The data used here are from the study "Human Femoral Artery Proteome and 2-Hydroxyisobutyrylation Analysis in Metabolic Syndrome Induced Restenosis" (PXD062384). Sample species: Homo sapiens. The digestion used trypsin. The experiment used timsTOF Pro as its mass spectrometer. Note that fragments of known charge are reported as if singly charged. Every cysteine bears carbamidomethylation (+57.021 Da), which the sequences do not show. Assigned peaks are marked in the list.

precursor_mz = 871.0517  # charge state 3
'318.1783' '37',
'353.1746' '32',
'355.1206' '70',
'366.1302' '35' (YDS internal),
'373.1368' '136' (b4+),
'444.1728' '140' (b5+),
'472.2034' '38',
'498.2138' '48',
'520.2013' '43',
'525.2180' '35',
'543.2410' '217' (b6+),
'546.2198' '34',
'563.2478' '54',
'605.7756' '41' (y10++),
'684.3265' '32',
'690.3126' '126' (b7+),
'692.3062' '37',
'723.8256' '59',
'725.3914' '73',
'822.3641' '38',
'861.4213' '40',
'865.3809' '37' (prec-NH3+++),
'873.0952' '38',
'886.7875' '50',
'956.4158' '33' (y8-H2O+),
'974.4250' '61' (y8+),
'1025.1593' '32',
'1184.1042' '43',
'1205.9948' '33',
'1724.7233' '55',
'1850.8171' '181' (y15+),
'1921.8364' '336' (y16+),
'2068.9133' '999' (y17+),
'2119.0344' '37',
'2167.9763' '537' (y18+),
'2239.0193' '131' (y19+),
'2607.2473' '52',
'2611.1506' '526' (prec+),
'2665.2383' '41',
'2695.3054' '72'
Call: AGDEAVFAQYDSFHVDSAAEYYR (0.90)
Mods: none | Elemental formula: C117H159N29O40 | Error: +1.3 ppm | Intensity explained: 76% | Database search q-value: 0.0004 | Protein match: Tenascin-X (TNXB, P22105) | Residues: 4124-4146 | Taxon: Homo sapiens | Measured neutral mass: 2610.133 Da